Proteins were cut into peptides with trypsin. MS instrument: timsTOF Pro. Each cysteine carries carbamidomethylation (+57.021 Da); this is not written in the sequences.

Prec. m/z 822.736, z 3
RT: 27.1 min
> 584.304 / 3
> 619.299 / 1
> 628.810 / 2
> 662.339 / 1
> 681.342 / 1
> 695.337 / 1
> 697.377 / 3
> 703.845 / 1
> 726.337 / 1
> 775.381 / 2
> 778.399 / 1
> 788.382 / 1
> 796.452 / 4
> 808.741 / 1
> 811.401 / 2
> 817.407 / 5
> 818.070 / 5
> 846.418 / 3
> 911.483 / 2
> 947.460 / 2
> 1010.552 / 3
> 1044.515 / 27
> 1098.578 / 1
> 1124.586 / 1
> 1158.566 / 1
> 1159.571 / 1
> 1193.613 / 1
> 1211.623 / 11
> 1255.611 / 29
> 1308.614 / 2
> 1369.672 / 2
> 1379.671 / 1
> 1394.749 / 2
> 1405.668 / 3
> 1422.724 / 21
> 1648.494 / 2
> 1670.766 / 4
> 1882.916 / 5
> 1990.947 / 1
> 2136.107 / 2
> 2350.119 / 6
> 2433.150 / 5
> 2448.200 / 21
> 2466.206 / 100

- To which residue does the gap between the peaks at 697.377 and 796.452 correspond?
  The residue matching the gap of 99.075 is valine (V), residue mass 99.068.

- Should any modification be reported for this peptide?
  No modification to report.

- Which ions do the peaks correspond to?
  1255.611 y12
1044.515 y10
1422.724 b14
1211.623 b12
1882.916 y18
1670.766 y16
796.452 b8
846.418 y8
1405.668 b14-NH3
584.304 b6
697.377 b7
1010.552 b10
947.460 y9
1369.672 y13
775.381 y7
2136.107 y21
911.483 b9
1159.571 y11 iso1
619.299 y12-H2O++
1158.566 y11
778.399 y15++
1193.613 b12-H2O

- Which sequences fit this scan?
  1. SKDPGVIVDVSNPNPTAEEVEAAK	0.99

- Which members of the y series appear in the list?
  y7, y8, y9, y10, y11, y12, y13, y15, y16, y18 and y21.